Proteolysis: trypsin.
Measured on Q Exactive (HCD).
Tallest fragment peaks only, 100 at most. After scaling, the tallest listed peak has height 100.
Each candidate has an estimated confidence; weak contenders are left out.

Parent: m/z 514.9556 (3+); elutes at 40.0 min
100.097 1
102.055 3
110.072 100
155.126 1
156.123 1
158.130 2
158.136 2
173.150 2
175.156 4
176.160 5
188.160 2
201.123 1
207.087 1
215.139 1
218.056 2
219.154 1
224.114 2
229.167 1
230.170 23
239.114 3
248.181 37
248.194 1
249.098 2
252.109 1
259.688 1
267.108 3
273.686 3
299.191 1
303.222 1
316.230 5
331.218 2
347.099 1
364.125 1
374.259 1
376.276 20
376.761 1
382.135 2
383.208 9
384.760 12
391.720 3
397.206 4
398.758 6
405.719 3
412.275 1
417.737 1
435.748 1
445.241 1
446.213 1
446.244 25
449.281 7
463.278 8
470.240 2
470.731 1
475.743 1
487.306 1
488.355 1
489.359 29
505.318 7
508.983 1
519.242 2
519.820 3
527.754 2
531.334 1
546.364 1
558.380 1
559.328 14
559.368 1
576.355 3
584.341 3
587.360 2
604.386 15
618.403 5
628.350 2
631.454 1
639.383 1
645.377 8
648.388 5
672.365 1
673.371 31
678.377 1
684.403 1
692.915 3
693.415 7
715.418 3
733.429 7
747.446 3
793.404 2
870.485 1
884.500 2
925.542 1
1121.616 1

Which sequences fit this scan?
(+229.16)-TDLNHEN(+0.98)LK(+229.16) (confidence 0.99)

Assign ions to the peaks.
110.07 is immonium H, 673.37 is b4+, 489.36 is y2+, 446.24 is b2+, 230.17 is tag ion, 376.28 is y1+, 604.39 is y3+, 559.33 is b3+, 645.38 is a4+, 733.43 is y4+, 397.21 is b5-NH3++, 267.11 is int HE, 405.72 is b5++, 715.42 is y4-H2O+, 102.06 is immonium E, 239.11 is int HE-CO, 587.36 is y3-NH3+, 331.22 is b1+, 527.75 is b7++, 249.10 is int HE-H2O, 382.14 is int HEN(+0.98), 470.24 is b6++, 519.24 is b7-NH3++, 793.40 is b5-NH3+, 224.11 is int NH-CO, 435.75 is y5++, 531.33 is a3+, 870.49 is y5+, 364.13 is int HEN(+0.98)-H2O, 303.22 is a1+, 252.11 is int NH

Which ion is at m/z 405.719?
The ion b5++ gives the peak at m/z 405.719; it corresponds to the first 5 residues (TDLNH), charge 2+.

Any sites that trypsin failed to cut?
It has none.

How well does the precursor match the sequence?
The error is -0.4 ppm relative to the theoretical m/z of 514.9558.